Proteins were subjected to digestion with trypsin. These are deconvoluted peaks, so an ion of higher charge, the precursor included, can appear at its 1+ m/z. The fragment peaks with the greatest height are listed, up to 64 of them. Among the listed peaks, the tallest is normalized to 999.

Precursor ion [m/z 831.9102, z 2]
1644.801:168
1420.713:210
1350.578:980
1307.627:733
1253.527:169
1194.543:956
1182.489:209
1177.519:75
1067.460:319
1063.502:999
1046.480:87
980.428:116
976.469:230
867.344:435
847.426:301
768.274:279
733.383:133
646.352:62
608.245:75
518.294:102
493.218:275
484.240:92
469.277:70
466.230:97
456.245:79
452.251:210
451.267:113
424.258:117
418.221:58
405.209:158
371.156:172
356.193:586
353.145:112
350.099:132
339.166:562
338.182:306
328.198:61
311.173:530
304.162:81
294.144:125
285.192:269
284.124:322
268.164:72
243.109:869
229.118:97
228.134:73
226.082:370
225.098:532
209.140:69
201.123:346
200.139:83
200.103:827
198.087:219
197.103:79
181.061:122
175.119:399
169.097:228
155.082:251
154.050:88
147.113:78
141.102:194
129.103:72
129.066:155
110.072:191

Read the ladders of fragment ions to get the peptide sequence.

The neutral mass of the precursor (m/z 831.9102, 2+) is 1661.806 Da.

Take water plus a proton (19.018) as the start and read the y series from the C-terminus:
y1 175.119: +156.101 = R
y2 304.162: +129.043 = E
y3 405.209: +101.047 = T
y4 518.294: +113.085 = L/I
y5 646.352: +128.058 = Q
y6 733.383: +87.031 = S
y7 847.426: +114.043 = N
y8 976.469: +129.043 = E
y9 1063.502: +87.033 = S
y10 1194.543: +131.041 = M
y11 1307.627: +113.084 = L/I
y12 1420.713: +113.086 = L/I
Taking the last y ion from MH+ leaves 242.10 = a gap that may be N + Q (this step gives no order)

b ladder, starting at 1.007 for a proton, read from the N-terminus:
b2 243.109: +242.102 = a gap that may be N + Q (this step gives no order)
b3 356.193: +113.084 = L/I
b4 469.277: +113.084 = L/I

Together the steps give {242.102}LLMSENSQLTER, with each open stretch written as its mass. I and L are not distinguished.

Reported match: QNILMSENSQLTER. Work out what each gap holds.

242.102 = QN (calculated 242.102)
Whole peptide: calculated 1661.804 Da, measured 1661.806.

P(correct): 0.99
What each peak is: 1063.502: y_9, 1194.543: y_10, 243.109: b_2, 1307.627: y_11, 356.193: b_3, 339.166: b_3-NH3, 225.098: b_2-H2O, 175.119: y_1, 226.082: b_2-NH3, 338.182: b_3-H2O, 847.426: y_7, 976.469: y_8, 452.251: b_4-NH3, 1420.713: y_12, 405.209: y_3, 733.383: y_6, 451.267: b_4-H2O, 518.294: y_4, 1046.480: y_9-NH3, 200.139: int. NI-CO, 304.162: y_2, 1177.519: y_10-NH3, 228.134: int. NI, 469.277: b_4, 646.352: y_5, 328.198: a_3